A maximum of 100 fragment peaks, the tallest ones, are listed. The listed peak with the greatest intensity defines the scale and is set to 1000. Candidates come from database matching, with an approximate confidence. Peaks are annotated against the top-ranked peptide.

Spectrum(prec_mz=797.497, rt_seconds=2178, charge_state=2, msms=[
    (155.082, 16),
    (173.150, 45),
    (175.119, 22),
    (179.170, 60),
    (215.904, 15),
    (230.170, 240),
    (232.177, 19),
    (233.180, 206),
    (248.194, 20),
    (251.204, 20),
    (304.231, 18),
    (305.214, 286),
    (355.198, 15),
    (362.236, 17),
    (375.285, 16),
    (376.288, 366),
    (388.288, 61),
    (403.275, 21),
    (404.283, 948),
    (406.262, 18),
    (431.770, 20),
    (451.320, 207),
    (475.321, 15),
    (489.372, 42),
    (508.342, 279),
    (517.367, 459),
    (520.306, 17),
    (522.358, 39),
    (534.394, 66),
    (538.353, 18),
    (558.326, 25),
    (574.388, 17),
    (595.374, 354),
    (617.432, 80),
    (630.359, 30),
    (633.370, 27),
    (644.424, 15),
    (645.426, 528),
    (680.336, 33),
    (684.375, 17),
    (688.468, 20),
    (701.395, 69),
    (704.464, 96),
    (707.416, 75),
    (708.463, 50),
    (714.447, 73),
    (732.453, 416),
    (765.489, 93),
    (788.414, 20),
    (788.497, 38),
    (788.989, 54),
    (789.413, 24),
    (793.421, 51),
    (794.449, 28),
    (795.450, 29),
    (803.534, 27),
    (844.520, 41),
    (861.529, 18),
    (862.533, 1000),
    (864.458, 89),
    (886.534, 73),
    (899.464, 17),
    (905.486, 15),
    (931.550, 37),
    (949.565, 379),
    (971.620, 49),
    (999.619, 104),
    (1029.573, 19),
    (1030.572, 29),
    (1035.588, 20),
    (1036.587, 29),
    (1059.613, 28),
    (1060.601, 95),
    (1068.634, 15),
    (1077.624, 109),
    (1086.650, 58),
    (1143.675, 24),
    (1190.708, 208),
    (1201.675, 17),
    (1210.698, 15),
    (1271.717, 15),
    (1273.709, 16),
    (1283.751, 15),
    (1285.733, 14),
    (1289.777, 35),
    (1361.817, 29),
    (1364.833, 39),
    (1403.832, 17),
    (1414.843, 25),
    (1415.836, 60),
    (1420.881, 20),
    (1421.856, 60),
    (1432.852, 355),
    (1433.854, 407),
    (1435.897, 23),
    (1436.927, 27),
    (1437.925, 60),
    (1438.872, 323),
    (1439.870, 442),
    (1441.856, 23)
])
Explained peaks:
y1 +K(tmtpro) 451.320
y2 +G 508.342
y3 +S 595.374
y4 +L 708.463
y6 +PG 862.533
y6^2 431.770
y7 +S 949.565
y8 +Q 1077.624
y9 +L 1190.708
b1 +(tmtpro)-V 404.283
b2 +L 517.367
b3 +Q 645.426
b4 +S 732.453
b6 +PG 886.534
b7 +L 999.619
b8 +S 1086.650
b9 +G 1143.675
y6-H2O 844.520
y7-H2O 931.550
y8-H2O 1059.613
y8-NH3 1060.601
b4-H2O 714.447
b8-H2O 1068.634
a1 376.288
a2 489.372
a3 617.432
a4 704.464
a7 971.620
precursor-H2O^2 788.497
precursor-NH3^2 788.989
int PG 155.082
int SPGL 355.198
whole tag 305.214
Possible identities:
  (tmtpro)-VLQSPGLSGK(tmtpro) (99%)
Mods: a TMTpro tag on the N-terminus and a TMTpro tag on K10
Calculated monoisotopic mass: 1592.9747 Da
Explained intensity: 63%
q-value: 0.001
Species: Homo sapiens
Termini: one end was not made by the enzyme
Residues the ladder does not order: P5-G6

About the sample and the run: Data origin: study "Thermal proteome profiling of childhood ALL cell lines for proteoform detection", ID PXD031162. Organism: Homo sapiens. Cleavage enzyme: trypsin. MS/MS on Q Exactive HF, fragmentation by HCD.